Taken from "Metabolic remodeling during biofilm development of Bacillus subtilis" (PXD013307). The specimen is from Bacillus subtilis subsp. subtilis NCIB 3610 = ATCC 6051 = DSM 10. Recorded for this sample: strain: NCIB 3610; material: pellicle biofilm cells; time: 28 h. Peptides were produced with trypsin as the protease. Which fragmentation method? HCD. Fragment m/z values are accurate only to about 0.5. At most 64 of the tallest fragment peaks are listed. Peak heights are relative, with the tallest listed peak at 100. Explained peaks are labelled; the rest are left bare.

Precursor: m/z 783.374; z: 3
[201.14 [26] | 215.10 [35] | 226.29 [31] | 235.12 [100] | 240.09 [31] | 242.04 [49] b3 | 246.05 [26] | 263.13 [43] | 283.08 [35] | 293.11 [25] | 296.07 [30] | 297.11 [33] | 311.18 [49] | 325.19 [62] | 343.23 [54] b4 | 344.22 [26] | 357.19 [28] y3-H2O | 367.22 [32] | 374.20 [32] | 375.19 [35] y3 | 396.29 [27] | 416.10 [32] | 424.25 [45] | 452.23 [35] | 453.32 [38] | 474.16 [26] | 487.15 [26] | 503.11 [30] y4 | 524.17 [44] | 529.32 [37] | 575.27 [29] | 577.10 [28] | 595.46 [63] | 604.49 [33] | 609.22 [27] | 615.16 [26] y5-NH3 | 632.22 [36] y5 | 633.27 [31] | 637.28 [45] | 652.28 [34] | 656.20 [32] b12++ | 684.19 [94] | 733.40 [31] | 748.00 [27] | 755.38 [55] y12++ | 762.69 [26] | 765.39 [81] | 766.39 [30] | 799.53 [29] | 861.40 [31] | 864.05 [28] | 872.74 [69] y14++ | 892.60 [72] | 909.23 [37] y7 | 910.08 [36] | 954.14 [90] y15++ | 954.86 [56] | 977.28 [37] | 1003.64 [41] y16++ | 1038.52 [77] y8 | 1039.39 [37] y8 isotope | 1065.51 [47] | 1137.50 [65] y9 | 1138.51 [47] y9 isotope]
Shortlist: {"GALTVYFSDEKVENYEQAER": 0.99}
Mods: none; Chemical formula: C103H154N26O37; Theoretical neutral mass: 2347.0968 Da; Share of listed intensity explained: 30%; Bonds covered: 11 of 19; From protein: Glutamate-1-semialdehyde 2,1-aminomutase 2 (gsaB, P71084); Position in protein: 355-374; Organism: Bacillus subtilis; Stretches of unproven order: G1-L3, F7-S8, D9-K11, N14-Y15, A18-R20